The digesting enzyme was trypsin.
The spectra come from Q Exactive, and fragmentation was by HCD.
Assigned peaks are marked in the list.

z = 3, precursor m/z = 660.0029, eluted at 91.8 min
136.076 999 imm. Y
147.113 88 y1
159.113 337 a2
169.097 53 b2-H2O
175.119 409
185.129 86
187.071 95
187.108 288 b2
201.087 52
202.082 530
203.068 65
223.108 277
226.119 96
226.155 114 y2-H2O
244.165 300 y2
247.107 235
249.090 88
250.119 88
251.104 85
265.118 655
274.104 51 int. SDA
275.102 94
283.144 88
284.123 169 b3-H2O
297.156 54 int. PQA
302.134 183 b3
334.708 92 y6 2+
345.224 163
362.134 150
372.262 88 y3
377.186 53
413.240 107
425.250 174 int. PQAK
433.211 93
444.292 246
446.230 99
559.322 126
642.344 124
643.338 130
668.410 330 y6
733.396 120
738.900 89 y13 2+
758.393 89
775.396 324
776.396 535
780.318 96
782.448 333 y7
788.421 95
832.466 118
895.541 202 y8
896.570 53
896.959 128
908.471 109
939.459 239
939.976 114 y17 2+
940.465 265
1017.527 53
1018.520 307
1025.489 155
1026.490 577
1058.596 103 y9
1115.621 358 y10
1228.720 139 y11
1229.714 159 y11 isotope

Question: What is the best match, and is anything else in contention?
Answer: VSDAETM(ox)LGYINPQAKPK 99%

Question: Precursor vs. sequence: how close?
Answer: The error is -0.4 ppm relative to the theoretical m/z of 660.0032.

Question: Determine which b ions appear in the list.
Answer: b2 and b3.

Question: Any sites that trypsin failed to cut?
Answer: No.